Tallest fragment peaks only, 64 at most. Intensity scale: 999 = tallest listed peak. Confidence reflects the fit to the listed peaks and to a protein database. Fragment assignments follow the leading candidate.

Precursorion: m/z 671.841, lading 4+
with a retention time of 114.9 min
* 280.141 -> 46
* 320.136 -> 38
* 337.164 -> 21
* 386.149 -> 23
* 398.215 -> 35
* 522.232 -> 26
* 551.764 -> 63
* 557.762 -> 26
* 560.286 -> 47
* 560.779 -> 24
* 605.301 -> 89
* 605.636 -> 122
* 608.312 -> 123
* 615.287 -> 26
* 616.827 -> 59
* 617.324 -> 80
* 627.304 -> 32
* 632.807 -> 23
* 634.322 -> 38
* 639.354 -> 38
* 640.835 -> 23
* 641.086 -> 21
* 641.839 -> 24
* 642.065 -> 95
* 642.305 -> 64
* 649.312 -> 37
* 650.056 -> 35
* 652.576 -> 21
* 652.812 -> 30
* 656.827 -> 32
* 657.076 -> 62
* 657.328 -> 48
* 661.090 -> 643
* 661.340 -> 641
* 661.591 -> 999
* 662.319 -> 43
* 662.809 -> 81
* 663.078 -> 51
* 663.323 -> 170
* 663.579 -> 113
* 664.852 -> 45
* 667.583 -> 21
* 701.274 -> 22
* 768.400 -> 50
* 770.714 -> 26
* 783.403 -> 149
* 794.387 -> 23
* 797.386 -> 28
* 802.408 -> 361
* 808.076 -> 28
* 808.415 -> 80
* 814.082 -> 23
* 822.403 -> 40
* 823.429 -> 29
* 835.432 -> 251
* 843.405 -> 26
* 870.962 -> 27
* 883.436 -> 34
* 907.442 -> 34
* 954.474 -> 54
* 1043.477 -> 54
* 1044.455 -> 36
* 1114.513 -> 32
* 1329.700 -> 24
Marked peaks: 280.141: b2+ | 337.164: b3+ | 386.149: int PQC(cam) | 398.215: y3+ | 551.764: b10-NH3++ | 557.762: y8++ | 560.286: b10++ | 608.312: b11-NH3++ | 616.827: b11++ | 617.324: b11++ M+1 | 639.354: y5+ | 664.852: b12-NH3++ | 667.583: prec-NH3++++ | 701.274: int PQC(cam)WE | 768.400: y6+ | 783.403: y12++ | 802.408: y20+++ | 835.432: y21+++ | 883.436: y14++ | 954.474: y7+ | 1114.513: y8+
Sequence: (carb)-HVGPTRVEAELLPQC(cam)WEQINHK - medium
Observed mass: 2683.335 Da

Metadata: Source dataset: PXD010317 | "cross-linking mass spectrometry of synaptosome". Sample species: Mus musculus. Cross-linking mass spectrometry with the MS-cleavable cross-linker DSSO was used to map protein-protein interactions and complex architecture in synaptosome and microsome fractions from mouse hippocampus and cerebellum. Each preparation was fractionated by strong cation exchange and the later, higher-charged fractions were analysed by LC-MS. The sample: run type: fraction series; strain: C57BL/6; material: cerebellum; extract: synaptosome fraction; treatment: DSSO cross-linking; fraction: SCX fraction 18. The peptides result from digestion with trypsin. Instrument used: LTQ Orbitrap Elite. Fragmentation used: CID.